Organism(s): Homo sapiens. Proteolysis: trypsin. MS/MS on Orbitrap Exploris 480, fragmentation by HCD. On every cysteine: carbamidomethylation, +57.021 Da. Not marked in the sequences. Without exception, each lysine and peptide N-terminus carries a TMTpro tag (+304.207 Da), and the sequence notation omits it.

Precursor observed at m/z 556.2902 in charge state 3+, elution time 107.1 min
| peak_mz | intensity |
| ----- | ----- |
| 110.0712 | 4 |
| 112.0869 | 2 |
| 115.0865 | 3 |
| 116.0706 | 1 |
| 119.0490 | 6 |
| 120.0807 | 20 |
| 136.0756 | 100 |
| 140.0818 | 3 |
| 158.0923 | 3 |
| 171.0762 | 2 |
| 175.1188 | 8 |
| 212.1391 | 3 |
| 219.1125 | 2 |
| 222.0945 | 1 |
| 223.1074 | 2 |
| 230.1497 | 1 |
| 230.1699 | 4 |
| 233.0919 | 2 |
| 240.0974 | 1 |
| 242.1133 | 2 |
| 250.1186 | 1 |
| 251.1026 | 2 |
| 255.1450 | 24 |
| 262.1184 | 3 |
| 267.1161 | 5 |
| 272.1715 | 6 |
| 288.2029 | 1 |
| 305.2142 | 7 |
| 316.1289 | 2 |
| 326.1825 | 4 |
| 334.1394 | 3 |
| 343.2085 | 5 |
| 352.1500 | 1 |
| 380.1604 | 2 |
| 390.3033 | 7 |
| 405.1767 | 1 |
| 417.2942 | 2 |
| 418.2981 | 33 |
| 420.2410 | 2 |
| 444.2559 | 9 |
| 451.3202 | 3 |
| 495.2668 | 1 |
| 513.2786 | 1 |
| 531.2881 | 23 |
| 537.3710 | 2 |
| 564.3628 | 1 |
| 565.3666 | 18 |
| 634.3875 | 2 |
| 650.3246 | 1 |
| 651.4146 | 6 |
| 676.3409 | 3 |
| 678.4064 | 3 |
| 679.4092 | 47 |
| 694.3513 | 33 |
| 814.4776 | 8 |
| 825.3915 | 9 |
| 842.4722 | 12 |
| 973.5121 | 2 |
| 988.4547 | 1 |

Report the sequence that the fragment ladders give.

The neutral mass of the precursor (m/z 556.2902, 3+) is 1665.849 Da.

The y series goes from the C-terminus, and its starting value is water plus a proton (19.018):
y1 175.1188: +156.1010 = R
y2 272.1715: +97.0527 = P
y3 343.2085: +71.0370 = A
y4 444.2559: +101.0474 = T
y5 531.2881: +87.0322 = S
y6 694.3513: +163.0632 = Y
y7 825.3915: +131.0402 = M
y8 988.4547: +163.0632 = Y
Intact peptide (MH+) less the final y ion: 678.40 = a gap of unknown composition

b ladder, starting at 1.007 for a proton, read from the N-terminus:
b1 418.2981: +417.2908 = L/I with the terminal +304.21
b2 565.3666: +147.0685 = F
b3 679.4092: +114.0426 = N
b4 842.4722: +163.0630 = Y
b5 973.5121: +131.0399 = M

The match is LFNYMYSTAPR (calculated mass 1665.851 Da). These steps cannot tell L from I.

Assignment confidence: 99%
Peak annotations:
* 136.0756 = immonium Y
* 679.4092 = b3
* 694.3513 = y6
* 418.2981 = b1
* 255.1450 = y2-NH3
* 531.2881 = y5
* 120.0807 = immonium F
* 565.3666 = b2
* 842.4722 = b4
* 444.2559 = y4
* 825.3915 = y7
* 814.4776 = a4
* 175.1188 = y1
* 390.3033 = a1
* 305.2142 = tag ion
* 651.4146 = a3
* 272.1715 = y2
* 343.2085 = y3
* 326.1825 = y3-NH3
* 334.1394 = internal-YST-H2O
* 262.1184 = internal-FN
* 158.0923 = y1-NH3
* 676.3409 = y6-H2O
* 233.0919 = internal-YS-H2O
* 112.0869 = immonium R-NH3
* 537.3710 = a2
* 223.1074 = internal-YS-CO
* 973.5121 = b5
* 251.1026 = internal-YS
* 513.2786 = y5-H2O
* 352.1500 = internal-YST
* 988.4547 = y8